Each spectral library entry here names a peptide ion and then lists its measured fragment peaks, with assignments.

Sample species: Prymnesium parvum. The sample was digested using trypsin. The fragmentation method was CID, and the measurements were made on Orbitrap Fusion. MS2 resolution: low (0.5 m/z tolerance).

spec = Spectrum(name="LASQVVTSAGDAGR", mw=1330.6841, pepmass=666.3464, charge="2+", peak_list=[(300.23, 5), (303.25, 14, "y3"), (304.17, 23), (305.22, 27), (328.14, 15), (362.20, 7), (399.24, 9), (400.17, 5), (413.33, 5), (418.31, 7, "y4"), (441.22, 5), (454.18, 6), (471.56, 5), (475.27, 26, "y5"), (481.31, 10, "b5-H2O"), (482.30, 7), (484.32, 6), (499.32, 29, "b5"), (512.35, 13), (517.37, 7), (546.26, 21, "y6"), (547.23, 10, "y6 iso1"), (559.74, 19), (574.27, 12, "y12++"), (580.23, 6), (586.78, 13), (587.30, 6), (598.34, 26, "b6"), (601.35, 5), (613.36, 8), (614.01, 5), (616.51, 7), (633.36, 29, "y7"), (634.40, 8, "y7 iso1"), (648.24, 32), (649.03, 24), (656.86, 78), (657.37, 100, "precursor-H2O++"), (657.90, 10), (681.46, 6, "b7-H2O"), (717.31, 11, "y8-NH3"), (717.62, 7), (718.43, 15), (734.42, 51, "y8"), (768.48, 6, "b8-H2O"), (786.55, 8, "b8"), (816.54, 5), (819.41, 32), (820.45, 10), (831.52, 8), (832.23, 5), (832.73, 6), (833.45, 50, "y9"), (839.47, 7, "b9-H2O"), (857.30, 6), (890.47, 24), (891.51, 7), (932.50, 15, "y10"), (960.48, 5), (969.51, 5), (1003.56, 10), (1029.46, 7, "b11"), (1073.53, 5), (1118.51, 5)])
Reliability: almost certain, 99%

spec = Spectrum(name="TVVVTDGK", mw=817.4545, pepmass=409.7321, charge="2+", peak_list=[(128.16, 5), (129.11, 6, "y1-H2O"), (131.13, 3), (155.19, 2), (173.13, 43, "a2"), (175.18, 6), (183.14, 2), (201.13, 49, "b2"), (204.18, 2, "y2"), (214.17, 2), (225.13, 7), (225.98, 2), (237.08, 2), (242.16, 31), (243.13, 5), (246.13, 5), (255.11, 2), (282.20, 5, "b3-H2O"), (290.15, 16), (298.16, 4), (300.13, 7, "b3"), (309.70, 3), (312.21, 2), (343.37, 2), (343.70, 2), (352.70, 5), (353.19, 3), (375.11, 3), (383.25, 2), (391.12, 3), (391.67, 5), (392.29, 6), (397.58, 3), (399.13, 3), (399.86, 2), (400.21, 25), (400.72, 42, "precursor-H2O++"), (401.22, 16), (402.19, 7), (403.06, 2), (403.52, 4), (404.13, 3), (416.25, 7), (417.25, 3), (418.24, 5), (420.17, 4, "y4"), (474.23, 2), (504.30, 4), (513.26, 9), (513.77, 10), (514.20, 3), (519.32, 21, "y5"), (529.30, 9), (576.35, 51), (577.30, 28), (617.25, 3), (617.63, 2), (617.96, 2), (618.41, 100, "y6"), (619.23, 2, "y6 iso1"), (643.31, 2), (690.38, 11), (704.31, 2), (705.35, 2)])
Reliability: highly likely, 90%

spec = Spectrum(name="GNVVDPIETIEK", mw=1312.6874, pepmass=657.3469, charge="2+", peak_list=[(226.16, 5), (243.19, 10, "a3"), (271.11, 27, "b3"), (288.15, 8), (325.25, 8), (342.26, 7, "a4"), (353.28, 4, "b4-NH3"), (370.12, 25, "b4"), (370.97, 3, "b4 iso1"), (389.20, 5, "y3"), (401.39, 11), (468.17, 5, "b5-NH3"), (469.10, 4), (485.21, 20, "b5"), (486.19, 4, "b5 iso1"), (490.27, 6, "y4"), (502.09, 4), (503.06, 5), (518.80, 3), (571.74, 9, "y10++"), (572.14, 5), (574.34, 4), (591.25, 4), (591.72, 3), (598.69, 4), (599.95, 4), (600.29, 9), (604.60, 4), (605.12, 4), (607.22, 6), (607.59, 4), (613.74, 7), (626.13, 7), (626.66, 7), (627.38, 4), (628.33, 7), (631.02, 3), (632.02, 4), (635.32, 12), (635.84, 9), (639.34, 10), (639.80, 21), (640.22, 9), (642.89, 8), (648.33, 48, "precursor-H2O++"), (648.85, 100), (649.73, 3), (683.21, 4), (683.56, 8), (684.41, 5), (824.48, 3, "b8"), (829.48, 45, "y7"), (830.54, 13, "y7 iso1"), (831.01, 4), (891.42, 5), (896.24, 3), (944.50, 80, "y8"), (945.42, 17, "y8 iso1"), (945.78, 9), (1043.55, 43, "y9"), (1044.55, 19, "y9 iso1"), (1139.53, 5, "a11"), (1140.58, 7), (1142.63, 5, "y10")])
Reliability: almost certain, 99%

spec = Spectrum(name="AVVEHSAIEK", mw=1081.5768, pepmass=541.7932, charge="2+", peak_list=[(171.19, 18, "b2"), (213.13, 13), (214.05, 6), (225.09, 10), (246.16, 13), (250.11, 5), (258.24, 9, "y2-H2O"), (261.11, 5), (270.15, 12, "b3"), (276.10, 7, "y2"), (278.04, 6), (300.07, 6), (342.68, 5, "y6++"), (368.29, 6), (369.15, 11), (369.58, 5), (392.25, 13), (392.85, 6), (399.24, 9, "b4"), (407.15, 5), (428.15, 4), (437.26, 8), (446.33, 6), (447.72, 7), (449.88, 8), (456.66, 43, "y8++"), (457.24, 30), (460.48, 6), (496.19, 6), (506.24, 11, "y9++"), (507.20, 13), (508.31, 7), (509.61, 7), (510.56, 7), (514.17, 6), (515.25, 12), (517.24, 8), (524.25, 54), (524.96, 7), (525.40, 11), (532.76, 34, "precursor-H2O++"), (533.31, 100), (534.04, 6), (536.31, 13, "b5"), (547.31, 7, "y5"), (550.20, 5), (623.29, 4, "b6"), (646.46, 6), (647.31, 9), (684.29, 43, "y6"), (684.89, 6), (685.36, 10), (806.45, 22), (807.45, 11, "b8"), (808.35, 10), (813.42, 30, "y7"), (814.48, 6, "y7 iso1"), (837.10, 6), (837.51, 7), (838.35, 6), (912.50, 34, "y8"), (913.47, 21, "y8 iso1"), (936.38, 9, "b9"), (937.56, 8)])
Reliability: almost certain, 99%